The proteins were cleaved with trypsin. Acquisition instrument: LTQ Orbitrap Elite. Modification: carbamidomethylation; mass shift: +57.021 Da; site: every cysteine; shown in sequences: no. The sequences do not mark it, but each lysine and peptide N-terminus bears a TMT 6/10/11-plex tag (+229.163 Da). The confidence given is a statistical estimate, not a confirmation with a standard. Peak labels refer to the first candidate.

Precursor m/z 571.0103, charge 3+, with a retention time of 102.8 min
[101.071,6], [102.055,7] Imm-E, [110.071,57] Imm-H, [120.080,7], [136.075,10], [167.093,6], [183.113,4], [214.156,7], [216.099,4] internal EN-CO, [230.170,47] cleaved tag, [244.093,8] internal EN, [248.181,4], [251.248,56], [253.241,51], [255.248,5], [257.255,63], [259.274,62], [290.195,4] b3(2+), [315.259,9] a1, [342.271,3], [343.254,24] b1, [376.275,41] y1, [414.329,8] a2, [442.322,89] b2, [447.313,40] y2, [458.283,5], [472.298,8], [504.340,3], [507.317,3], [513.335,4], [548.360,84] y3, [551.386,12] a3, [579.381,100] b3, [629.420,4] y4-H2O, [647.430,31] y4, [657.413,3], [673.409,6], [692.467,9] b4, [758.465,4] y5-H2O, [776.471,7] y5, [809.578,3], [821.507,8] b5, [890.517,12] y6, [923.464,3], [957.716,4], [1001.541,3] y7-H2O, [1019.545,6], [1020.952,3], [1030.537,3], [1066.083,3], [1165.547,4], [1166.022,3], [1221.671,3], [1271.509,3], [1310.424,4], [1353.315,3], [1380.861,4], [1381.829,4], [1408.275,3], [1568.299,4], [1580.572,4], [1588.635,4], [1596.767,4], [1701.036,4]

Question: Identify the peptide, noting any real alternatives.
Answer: IVHLENEVTAK (0.99)